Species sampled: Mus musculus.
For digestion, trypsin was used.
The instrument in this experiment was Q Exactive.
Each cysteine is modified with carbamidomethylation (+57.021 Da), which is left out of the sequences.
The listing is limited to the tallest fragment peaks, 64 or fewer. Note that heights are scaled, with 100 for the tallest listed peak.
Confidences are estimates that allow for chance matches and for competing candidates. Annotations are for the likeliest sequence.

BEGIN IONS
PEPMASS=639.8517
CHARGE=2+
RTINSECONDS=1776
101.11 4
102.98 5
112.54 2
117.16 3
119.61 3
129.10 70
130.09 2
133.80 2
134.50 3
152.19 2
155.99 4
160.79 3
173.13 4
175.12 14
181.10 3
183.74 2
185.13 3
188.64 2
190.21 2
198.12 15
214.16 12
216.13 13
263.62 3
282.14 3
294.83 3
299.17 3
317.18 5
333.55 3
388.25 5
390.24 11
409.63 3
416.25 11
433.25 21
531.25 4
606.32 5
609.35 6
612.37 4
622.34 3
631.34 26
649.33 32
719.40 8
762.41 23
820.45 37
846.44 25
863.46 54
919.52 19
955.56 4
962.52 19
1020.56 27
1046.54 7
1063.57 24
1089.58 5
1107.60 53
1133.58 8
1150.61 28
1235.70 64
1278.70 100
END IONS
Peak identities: a1+ at 101.11, y1+ at 175.12, b2-H2O+ at 198.12, b2+ at 216.13, b3-H2O+ at 299.17, b3+ at 317.18, a4+ at 388.25, b4+ at 416.25, y3+ at 433.25, y4-NH3+ at 531.25, b6-H2O+ at 612.37, precursor-NH3++ at 631.34, y5+ at 649.33, y6+ at 762.41, y7-NH3+ at 846.44, y7+ at 863.46, y8+ at 962.52, y9-NH3+ at 1046.54, y9+ at 1063.57, y10-NH3+ at 1133.58, y10+ at 1150.61, precursor+ at 1278.70
Likeliest peptide: KSTVTITDSK[+43.0058]R 85%
Molecular formula: C52H95N17O20; Theoretical neutral mass: 1277.6939 Da; Precursor error: -4.0 ppm; Bonds covered: 8 of 10; From protein: Titin (Ttn, A2ASS6); Position in protein: 15534-15544; Precursor neutral mass: 1277.689 Da